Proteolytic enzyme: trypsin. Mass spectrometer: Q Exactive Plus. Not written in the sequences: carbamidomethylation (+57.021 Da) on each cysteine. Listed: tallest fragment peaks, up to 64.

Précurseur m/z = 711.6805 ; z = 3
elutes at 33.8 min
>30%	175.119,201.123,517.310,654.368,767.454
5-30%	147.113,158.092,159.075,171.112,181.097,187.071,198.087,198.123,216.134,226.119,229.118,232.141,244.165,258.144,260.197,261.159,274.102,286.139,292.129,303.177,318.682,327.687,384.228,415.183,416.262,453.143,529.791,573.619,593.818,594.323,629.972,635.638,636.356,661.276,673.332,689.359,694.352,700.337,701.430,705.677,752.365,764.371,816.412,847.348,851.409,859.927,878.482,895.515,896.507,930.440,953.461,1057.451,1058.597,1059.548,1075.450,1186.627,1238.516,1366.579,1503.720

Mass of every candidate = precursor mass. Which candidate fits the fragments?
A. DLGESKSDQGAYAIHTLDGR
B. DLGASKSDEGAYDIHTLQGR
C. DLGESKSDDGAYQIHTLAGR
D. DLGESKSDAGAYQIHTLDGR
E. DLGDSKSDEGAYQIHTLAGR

The answer is DLGESKSDDGAYQIHTLAGR, option C.

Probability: 0.99
Marked peaks: y_1-NH3 at 158.092; internal GE-CO at 159.075; internal LG at 171.112; y_1 at 175.119; internal GE at 187.071; internal SK-H2O at 198.123; a_2 at 201.123; internal SK at 216.134; b_2 at 229.118; y_2 at 232.141; a_3 at 258.144; internal GES at 274.102; b_3 at 286.139; internal YQ at 292.129; y_3 at 303.177; y_6-H2O++ at 318.682; y_6++ at 327.687; y_7++ at 384.228; b_4 at 415.183; y_4 at 416.262; y_5 at 517.310; y_9++ at 529.791; y_11++ at 593.818; y_11++ iso1 at 594.323; y_18+++ at 635.638; y_6-H2O at 636.356; y_6 at 654.368; y_19+++ at 673.332; y_13-NH3++ at 700.337; p-H2O+++ at 705.677; y_14++ at 752.365; y_7 at 767.454; y_15++ at 816.412; y_16-NH3++ at 851.409; y_16++ at 859.927; y_8-NH3 at 878.482; y_8 at 895.515; b_11-H2O at 1057.451; b_11 at 1075.450; y_11 at 1186.627; b_12 at 1238.516; b_13 at 1366.579; y_14 at 1503.720